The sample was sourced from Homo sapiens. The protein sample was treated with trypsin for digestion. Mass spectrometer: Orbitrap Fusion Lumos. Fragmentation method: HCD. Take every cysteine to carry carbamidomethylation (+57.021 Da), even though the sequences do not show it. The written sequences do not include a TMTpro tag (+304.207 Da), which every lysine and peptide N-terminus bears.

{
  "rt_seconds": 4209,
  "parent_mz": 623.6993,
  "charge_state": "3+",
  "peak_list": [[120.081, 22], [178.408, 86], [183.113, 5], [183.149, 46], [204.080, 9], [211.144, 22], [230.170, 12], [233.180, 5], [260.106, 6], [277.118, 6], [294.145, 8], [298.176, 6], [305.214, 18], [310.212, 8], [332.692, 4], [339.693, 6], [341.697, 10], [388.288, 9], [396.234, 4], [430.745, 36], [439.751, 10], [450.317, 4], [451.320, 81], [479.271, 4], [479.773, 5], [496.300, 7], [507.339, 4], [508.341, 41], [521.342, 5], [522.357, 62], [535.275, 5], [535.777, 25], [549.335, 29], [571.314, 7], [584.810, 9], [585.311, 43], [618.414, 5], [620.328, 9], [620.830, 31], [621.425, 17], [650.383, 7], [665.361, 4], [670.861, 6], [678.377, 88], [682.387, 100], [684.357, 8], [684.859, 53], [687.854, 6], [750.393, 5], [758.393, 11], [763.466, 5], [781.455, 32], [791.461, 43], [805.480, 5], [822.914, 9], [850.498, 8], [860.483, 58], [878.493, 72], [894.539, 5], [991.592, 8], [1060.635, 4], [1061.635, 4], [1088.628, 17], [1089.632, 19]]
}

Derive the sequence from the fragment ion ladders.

The neutral mass of the precursor (m/z 623.6993, 3+) is 1868.076 Da.

The y-ion series, read from the C-terminus, with a start of 19.018 (water plus a proton):
y1 451.320: +432.302 = K(+304.21)
y2 522.357: +71.037 = A
y3 682.387: +160.030 = C(+57.02)
y4 781.455: +99.068 = V
y5 894.539: +113.084 = L/I
y6 991.592: +97.053 = P
From the last y ion to the whole peptide (MH+): 877.49 = an unread stretch

b ladder (N-terminus first), start = proton (1.007):
b2 549.335: +548.328 = a gap that fits F + P, or L/I + M, after taking off the terminal +304.21 (order open)
b3 678.377: +129.042 = E
b4 791.461: +113.084 = L/I
b5 878.493: +87.032 = S
b7 1088.628: +210.135 = a gap that fits L/I + P (order open)

Partial sequence: [gap 548.328]ELSPLVCAK. Any L could be I.

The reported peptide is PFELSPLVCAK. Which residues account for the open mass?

The gap of 548.328 is (tmtpro)-PF, calculated 548.328.
Its calculated mass is 1868.073 Da, and the precursor gives 1868.076.

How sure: 99%
Assignments:
120.081 → imm F
183.149 → internal PL-CO
211.144 → internal PL
260.106 → internal VC
277.118 → internal FE
298.176 → internal LSP
305.214 → tag ion
310.212 → internal PLV
341.697 → y3++
451.320 → y1+
496.300 → y6++
521.342 → a2+
522.357 → y2+
549.335 → b2+
650.383 → a3+
665.361 → y3-NH3+
678.377 → b3+
682.387 → y3+
763.466 → a4+
781.455 → y4+
791.461 → b4+
850.498 → a5+
860.483 → b5-H2O+
878.493 → b5+
894.539 → y5+
991.592 → y6+
1060.635 → a7+
1061.635 → a7+ 13C
1088.628 → b7+
1089.632 → b7+ 13C